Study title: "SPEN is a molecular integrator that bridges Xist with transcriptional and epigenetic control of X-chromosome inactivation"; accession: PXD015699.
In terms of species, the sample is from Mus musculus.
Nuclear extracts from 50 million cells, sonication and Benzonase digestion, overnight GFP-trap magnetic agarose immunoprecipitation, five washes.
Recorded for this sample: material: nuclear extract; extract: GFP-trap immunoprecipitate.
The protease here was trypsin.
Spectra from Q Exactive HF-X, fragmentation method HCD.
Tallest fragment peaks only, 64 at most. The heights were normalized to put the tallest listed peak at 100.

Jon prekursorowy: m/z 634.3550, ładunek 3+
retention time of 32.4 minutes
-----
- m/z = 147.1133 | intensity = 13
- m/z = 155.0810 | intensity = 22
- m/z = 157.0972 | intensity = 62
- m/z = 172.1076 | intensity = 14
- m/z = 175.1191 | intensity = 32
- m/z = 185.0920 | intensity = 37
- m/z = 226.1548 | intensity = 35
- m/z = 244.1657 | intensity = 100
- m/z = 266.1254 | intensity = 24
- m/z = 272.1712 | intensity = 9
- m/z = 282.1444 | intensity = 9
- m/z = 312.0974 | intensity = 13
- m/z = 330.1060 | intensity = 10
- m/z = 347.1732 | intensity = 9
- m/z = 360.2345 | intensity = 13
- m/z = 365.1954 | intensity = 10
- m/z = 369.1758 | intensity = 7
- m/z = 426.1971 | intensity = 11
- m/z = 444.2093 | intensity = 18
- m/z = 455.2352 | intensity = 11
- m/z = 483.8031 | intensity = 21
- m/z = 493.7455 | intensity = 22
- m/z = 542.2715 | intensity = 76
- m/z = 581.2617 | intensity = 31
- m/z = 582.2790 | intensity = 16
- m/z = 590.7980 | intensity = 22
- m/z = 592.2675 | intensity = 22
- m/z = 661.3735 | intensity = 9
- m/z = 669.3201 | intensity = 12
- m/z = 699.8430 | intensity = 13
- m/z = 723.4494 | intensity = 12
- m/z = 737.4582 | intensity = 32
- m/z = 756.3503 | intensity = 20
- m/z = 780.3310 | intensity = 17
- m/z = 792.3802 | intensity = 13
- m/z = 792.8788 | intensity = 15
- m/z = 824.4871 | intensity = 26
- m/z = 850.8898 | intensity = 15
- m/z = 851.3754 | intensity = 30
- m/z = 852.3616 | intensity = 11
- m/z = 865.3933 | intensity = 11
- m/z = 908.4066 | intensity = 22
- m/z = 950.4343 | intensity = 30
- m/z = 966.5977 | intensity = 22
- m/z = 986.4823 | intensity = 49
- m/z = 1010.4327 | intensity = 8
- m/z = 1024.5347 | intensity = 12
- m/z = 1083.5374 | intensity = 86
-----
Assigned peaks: 147.1133 -> y1 +K, 244.1657 -> y2 +P, 966.5977 -> y9, 483.8031 -> y9²⁺, 266.1254 -> b2 +HQ, 365.1954 -> b3 +V, 581.2617 -> b5 +SE, 226.1548 -> y2-H2O, 369.1758 -> int PEAA, 444.2093 -> int QVSE
Best candidate: HQVSEPKEPEAAIKLPK
Posterior probability: 90%
Molecular formula: C85H141N23O26
Theoretical neutral mass: 1900.0418 Da
Precursor mass error: +0.7 ppm
From protein: DNA (cytosine-5)-methyltransferase 1 (Dnmt1, P13864)
Residues: 1125-1141
Protein's organism: Mus musculus
Measured neutral mass: 1900.043 Da
Order not shown by the fragments: H1-Q2, S4-E5, P6-E8, P9-L15